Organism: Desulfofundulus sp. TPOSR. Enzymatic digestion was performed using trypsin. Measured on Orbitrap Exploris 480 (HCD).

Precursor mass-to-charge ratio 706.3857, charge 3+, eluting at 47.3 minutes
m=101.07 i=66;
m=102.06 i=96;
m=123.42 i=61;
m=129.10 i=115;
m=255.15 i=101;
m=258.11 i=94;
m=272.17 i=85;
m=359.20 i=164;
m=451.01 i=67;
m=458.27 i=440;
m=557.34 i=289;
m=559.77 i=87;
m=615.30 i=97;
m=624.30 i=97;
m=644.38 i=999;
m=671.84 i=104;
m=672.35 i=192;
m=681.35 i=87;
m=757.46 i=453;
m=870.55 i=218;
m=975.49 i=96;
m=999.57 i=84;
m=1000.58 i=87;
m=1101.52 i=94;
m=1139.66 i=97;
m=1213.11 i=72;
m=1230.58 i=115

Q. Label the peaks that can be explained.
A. y(6) at 644.38, y(7) at 757.46, y(4) at 458.27, y(5) at 557.34, y(8) at 870.55, y(3) at 359.20, b(11)-NH3 at 1230.58, b(12)-H2O++ at 671.84, y(2)-NH3 at 255.15, b(11)++ at 624.30, b(11)-H2O++ at 615.30, immonium E at 102.06, b(10)-NH3 at 1101.52, b(2) at 258.11, y(9) M+1 at 1000.58, b(10)++ at 559.77, y(2) at 272.17, y(9) at 999.57, a(1) at 101.07

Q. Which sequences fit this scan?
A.
1. QENGFKLTAEELLSVVSPR	high, 99%

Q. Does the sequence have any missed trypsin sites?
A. Uncut after K6; total 1.

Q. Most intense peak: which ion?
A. The signal at m/z 644.38 corresponds to y(6), namely the last 6 residues (SVVSPR), charge 1+.

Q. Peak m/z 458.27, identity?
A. m/z 458.27, ion y(4), the last 4 residues (VSPR), charge 1+.

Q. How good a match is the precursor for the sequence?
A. Using the theoretical m/z of 706.3794, one obtains an error of +8.9 ppm.